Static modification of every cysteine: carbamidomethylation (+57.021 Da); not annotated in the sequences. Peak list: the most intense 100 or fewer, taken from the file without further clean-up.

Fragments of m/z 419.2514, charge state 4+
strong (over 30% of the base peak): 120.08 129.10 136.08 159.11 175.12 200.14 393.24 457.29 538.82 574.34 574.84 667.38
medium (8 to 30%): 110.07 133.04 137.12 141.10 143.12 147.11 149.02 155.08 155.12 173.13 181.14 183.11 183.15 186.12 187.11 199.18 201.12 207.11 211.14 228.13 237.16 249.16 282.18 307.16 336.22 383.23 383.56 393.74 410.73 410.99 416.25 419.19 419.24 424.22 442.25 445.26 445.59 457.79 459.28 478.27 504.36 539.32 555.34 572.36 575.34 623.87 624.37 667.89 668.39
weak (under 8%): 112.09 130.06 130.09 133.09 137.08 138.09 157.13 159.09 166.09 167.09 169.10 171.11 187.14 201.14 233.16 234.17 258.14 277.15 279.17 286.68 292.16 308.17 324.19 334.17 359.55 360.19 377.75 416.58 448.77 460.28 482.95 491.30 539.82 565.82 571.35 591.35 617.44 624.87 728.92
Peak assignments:
175.12	y(1) +R
459.28	y(4) +GAR
572.36	y(5) +I
286.68	y(5)(2+)
336.22	y(6)(2+) +V
393.24	y(7)(2+) +N
457.29	y(8)(2+) +K
538.82	y(9)(2+) +Y
359.55	y(9)(3+)
574.34	y(10)(2+) +A
383.23	y(10)(3+)
623.87	y(11)(2+) +V
416.25	y(11)(3+)
667.38	y(12)(2+) +S
482.95	y(13)(3+) +L
228.13	b(2) +NL
445.26	b(8)(2+)
442.25	y(4)-NH3
555.34	y(5)-NH3
448.77	y(8)-NH3(2+)
565.82	y(10)-NH3(2+)
324.19	b(3)-NH3
200.14	a(2)
143.12	int VA-CO
159.11	int SV-CO
169.10	int SV-H2O
171.11	int VA
173.13	int LS-CO
183.11	int LS-H2O
187.11	int SV
201.12	int LS
258.14	int SVA
292.16	int YK
334.17	int VAY
112.09	imm(R-NH3)
136.08	imm(Y)
137.08	imm(Y)+i
201.14	a(2)+i
383.56	y(10)(3+)+i
393.74	y(7)(2+)+i
416.58	y(11)(3+)+i
457.79	y(8)(2+)+i
460.28	y(4)+i
539.32	y(9)(2+)+i
539.82	y(9)(2+)+2i
574.84	y(10)(2+)+i
575.34	y(10)(2+)+2i
624.37	y(11)(2+)+i
624.87	y(11)(2+)+2i
667.89	y(12)(2+)+i
668.39	y(12)(2+)+2i
Candidate sequences:
1. NLLSVAYKNVIGARR	0.99
Error: +1.7 ppm; Bond coverage: 11 of 14; Source protein: 14-3-3 protein epsilon (YWHAE, P62258); Neutral mass: 1672.976 Da

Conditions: Material from Homo sapiens was analysed. Recorded for this sample: material: primary proximal tubular epithelial cells; method: SILAC spike-in (heavy reference), Q Exactive. Fragmentation was carried out by HCD.